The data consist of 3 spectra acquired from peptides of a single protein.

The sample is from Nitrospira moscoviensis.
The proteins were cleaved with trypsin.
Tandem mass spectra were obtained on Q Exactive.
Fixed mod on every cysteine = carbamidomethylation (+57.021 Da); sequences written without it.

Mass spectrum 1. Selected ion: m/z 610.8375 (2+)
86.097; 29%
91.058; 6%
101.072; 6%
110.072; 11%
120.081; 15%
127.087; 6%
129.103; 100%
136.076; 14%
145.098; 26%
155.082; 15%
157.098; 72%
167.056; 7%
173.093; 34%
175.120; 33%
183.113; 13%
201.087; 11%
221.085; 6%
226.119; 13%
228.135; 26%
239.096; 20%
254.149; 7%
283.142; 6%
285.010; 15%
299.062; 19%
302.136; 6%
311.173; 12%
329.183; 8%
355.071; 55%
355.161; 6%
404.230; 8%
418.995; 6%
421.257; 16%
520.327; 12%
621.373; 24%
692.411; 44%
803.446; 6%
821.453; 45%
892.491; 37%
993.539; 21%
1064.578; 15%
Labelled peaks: a2 129.103; b2 157.098; y7 821.453; y6 692.411; y8 892.491; int. AT 173.093; y1 175.120; int. AT-28 145.098; b3 228.135; y5 621.373; y9 993.539; y3 421.257; int. AT-18 155.082; immonium F 120.081; y10 1064.578; b4-18 311.173; y4 520.327; int. AE 201.087; b4 329.183; y3-17 404.230; y7-18 803.446; int. TAE 302.136
Putative IDs:
#1 GVATAEATVFVR	almost certain

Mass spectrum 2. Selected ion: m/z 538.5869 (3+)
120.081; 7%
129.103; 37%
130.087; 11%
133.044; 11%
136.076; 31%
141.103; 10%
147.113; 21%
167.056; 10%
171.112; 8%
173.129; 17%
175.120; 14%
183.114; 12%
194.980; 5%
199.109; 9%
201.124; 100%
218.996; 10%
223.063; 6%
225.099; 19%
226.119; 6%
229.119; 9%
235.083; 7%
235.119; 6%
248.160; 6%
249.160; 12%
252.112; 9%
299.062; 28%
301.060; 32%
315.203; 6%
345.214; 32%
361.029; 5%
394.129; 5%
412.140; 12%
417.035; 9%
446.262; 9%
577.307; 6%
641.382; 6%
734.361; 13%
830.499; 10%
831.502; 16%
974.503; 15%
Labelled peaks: a2 201.124; y1-18 129.103; y3 345.214; y1 147.113; y9 974.503; int. CNH 412.140; immonium C(cam) 133.044; y1-17 130.087; y4 446.262; b2 229.119; y5 577.307; y2 248.160
Putative IDs:
#1 DLCNHPSNVMTPTK	almost certain

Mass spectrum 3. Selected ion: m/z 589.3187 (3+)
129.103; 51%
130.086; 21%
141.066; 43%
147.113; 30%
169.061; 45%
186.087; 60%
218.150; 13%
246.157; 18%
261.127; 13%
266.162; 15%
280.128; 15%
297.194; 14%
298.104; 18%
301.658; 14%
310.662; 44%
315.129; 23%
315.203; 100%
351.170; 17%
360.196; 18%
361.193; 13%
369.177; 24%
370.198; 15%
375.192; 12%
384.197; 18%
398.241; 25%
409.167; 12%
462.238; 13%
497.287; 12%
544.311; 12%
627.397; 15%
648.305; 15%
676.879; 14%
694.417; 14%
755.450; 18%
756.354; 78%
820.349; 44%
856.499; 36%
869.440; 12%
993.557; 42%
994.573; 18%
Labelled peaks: y3 315.203; b7-17 756.354; b2 186.087; y1-18 129.103; b2-17 169.061; y9 993.557; y8 856.499; y1 147.113; b3 315.129; y1-17 130.086; int. VM[Oxidation]L 360.196; y7 755.450; b3-17 298.104; y6 627.397; y12^2 676.879; y3-18 297.194; y2 218.150; int. M[Oxidation]L 261.127; y9^2 497.287
Putative IDs:
#1 ANEVM[Oxidation]LVHTQGRVPAK	almost certain

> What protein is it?
Probable cytosol aminopeptidase (pepA, A0A0K2G6Y2).

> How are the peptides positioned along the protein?
ANEVMLVHTQGRVPAK (60-75), GVATAEATVFVR (179-190), DLCNHPSNVMTPTK (191-204).

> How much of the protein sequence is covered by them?
8% of the protein: 42 of 502 residues.